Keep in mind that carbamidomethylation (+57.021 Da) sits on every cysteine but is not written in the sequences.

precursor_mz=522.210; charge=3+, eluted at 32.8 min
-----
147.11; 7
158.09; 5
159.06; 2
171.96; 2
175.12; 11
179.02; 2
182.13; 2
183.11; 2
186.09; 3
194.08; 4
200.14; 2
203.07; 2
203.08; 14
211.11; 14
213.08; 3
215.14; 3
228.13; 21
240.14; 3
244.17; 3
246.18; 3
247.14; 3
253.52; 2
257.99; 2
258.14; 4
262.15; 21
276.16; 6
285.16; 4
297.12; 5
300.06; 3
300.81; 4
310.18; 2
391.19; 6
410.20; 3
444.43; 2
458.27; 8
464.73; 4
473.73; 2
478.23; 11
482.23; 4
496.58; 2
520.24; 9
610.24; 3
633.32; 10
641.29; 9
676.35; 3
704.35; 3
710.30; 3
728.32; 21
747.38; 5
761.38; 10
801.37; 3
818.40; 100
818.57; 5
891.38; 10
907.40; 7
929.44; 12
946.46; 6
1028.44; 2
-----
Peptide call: MM(ox)NGSHYSYSESR
Chance of being right: 0.55
Also possible: M(ox)MNGSHYSYSESR (confidence 0.40)
Peak identities (best match): 158.09 (y1-NH3), 175.12 (y1), 262.15 (y2), 391.19 (y3), 478.23 (y4), 610.24 (b6-CH4SO), 641.29 (y5), 710.30 (y6-H2O), 728.32 (y6), 891.38 (y7), 1028.44 (y8)

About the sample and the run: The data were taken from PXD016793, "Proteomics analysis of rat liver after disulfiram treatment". Sampled organism(s): Rattus norvegicus. Recorded for this sample: strain: Sprague-Dawley; material: liver; treatment: disulfiram; dose: 100 mg/kg body weight; medium: standard diet; time: 12 weeks. Cleaved with trypsin. MS/MS on Q Exactive, fragmentation by HCD.